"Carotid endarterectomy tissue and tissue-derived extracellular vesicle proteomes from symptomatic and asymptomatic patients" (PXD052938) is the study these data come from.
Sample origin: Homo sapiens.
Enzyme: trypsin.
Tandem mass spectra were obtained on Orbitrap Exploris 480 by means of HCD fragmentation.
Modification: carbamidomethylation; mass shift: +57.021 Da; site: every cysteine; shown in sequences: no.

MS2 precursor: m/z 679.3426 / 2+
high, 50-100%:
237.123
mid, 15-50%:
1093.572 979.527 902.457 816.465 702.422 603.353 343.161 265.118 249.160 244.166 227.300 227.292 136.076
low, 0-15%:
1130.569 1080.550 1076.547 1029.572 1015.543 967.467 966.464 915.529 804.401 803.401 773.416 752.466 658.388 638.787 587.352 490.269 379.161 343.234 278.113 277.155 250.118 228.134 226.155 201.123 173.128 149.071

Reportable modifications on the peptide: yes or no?
Yes, report oxidation on M8.

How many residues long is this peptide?
11 residues in total.

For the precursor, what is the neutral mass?
1356.671 Da, i.e. (m/z − 1.00728) × 2.

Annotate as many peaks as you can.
{"244.166": "y2+", "343.234": "y3+", "490.269": "y4+", "603.353": "y5+", "702.422": "y6+", "816.465": "y7+", "979.527": "y8+", "1093.572": "y9+", "265.118": "b2+", "379.161": "b3+", "226.155": "y2-H2O+", "752.466": "y7-CH4SO+", "915.529": "y8-CH4SO+", "1029.572": "y9-CH4SO+", "1076.547": "y9-NH3+", "237.123": "a2+", "250.118": "int YN-CO", "278.113": "int YN", "136.076": "immonium Y"}

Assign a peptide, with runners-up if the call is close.
1. TYNYNVLM(+15.99)VPK (99%)